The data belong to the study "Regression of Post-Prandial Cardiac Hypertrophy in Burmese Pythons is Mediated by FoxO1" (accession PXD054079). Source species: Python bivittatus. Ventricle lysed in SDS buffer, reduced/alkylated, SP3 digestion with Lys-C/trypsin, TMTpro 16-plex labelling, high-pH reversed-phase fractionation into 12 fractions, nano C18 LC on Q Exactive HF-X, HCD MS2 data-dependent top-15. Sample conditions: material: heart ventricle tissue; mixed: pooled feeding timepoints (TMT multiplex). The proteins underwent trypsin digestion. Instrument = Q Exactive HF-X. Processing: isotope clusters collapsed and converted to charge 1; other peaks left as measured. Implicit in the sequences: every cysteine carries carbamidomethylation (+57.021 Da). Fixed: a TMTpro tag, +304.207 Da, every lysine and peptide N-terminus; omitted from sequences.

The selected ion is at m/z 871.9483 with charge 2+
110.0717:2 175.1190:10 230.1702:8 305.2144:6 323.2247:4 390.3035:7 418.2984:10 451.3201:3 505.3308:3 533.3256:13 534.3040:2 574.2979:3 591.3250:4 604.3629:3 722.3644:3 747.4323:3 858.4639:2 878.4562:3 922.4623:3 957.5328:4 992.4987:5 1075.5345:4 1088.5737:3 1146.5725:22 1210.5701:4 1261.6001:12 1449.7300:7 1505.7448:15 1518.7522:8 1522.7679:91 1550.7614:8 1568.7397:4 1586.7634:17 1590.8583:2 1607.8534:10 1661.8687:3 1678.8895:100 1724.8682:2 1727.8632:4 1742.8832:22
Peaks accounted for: y1+ (175.1190); whole tag (305.2144); a1+ (390.3035); b1+ (418.2984); a2+ (505.3308); b2+ (533.3256); y4+ (534.3040); y5-NH3+ (574.2979); y5+ (591.3250); b3+ (604.3629); y6+ (722.3644); b6-CH4SO+ (858.4639); y8+ (878.4562); b6+ (922.4623); b7-CH4SO+ (957.5328); y9+ (992.4987); y10-CH4SO+ (1075.5345); b8-CH4SO+ (1088.5737); y11-CH4SO+ (1146.5725); y11+ (1210.5701); y12-CH4SO+ (1261.6001); b12-H2O+ (1550.7614); p+ (1742.8832)
Top candidate: IDAM[+15.9949]NGVMGPYVR (confident)
Modifications: oxidation on M4
Elemental formula: C69[13C]7H124N18[15N]2O22S2
Theoretical neutral mass: 1741.8816 Da
Error: +0.3 ppm
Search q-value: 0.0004
From protein: Phosphoglucomutase-like protein 5 (PGM5, A0A9F2WHC1)
Observed mass: 1741.882 Da
Order not fixed by the main ion series: P10-V12